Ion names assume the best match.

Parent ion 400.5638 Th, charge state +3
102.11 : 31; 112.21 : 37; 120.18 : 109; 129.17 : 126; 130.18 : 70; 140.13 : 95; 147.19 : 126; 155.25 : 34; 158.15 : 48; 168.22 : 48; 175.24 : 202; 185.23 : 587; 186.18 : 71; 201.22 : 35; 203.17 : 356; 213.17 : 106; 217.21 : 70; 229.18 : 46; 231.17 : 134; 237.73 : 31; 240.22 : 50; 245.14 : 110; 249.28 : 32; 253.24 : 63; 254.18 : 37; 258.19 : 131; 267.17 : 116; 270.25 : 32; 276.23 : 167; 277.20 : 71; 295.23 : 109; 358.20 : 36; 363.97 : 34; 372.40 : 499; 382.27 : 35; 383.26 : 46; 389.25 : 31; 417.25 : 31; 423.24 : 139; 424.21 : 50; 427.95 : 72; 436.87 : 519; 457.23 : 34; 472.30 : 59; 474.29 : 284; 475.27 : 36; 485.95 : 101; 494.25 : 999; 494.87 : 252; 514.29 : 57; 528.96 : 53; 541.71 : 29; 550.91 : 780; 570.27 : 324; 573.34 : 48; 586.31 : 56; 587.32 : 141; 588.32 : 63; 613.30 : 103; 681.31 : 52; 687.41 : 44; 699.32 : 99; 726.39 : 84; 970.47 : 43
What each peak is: 175.24 is y1; 276.23 is y2; 474.29 is y4; 237.73 is y4^2; 372.40 is y6^2; 436.87 is y7^2; 494.25 is y8^2; 550.91 is y9^2; 213.17 is b2; 570.27 is b5; 726.39 is b6; 158.15 is y1-NH3; 258.19 is y2-H2O; 970.47 is y8-NH3; 185.23 is a2; 475.27 is y4 isotope
Proposed sequence: VIDELRPTTR
P(correct): 99%
Mods: none
Molecular formula: C51H90N16O17
Explained intensity: 57%
Bond coverage: 8 of 9
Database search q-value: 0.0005
Measured neutral mass: 1198.670 Da
Stretches of unproven order: P7-T8

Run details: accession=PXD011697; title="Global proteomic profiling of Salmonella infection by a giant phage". Sample organism: Salmonella phage SPN3US. Sample details: material: cells; medium: M9CA medium with glucose. Cleavage enzyme: trypsin. Acquired on Orbitrap Fusion Lumos. Fragment tolerance: 0.5 m/z.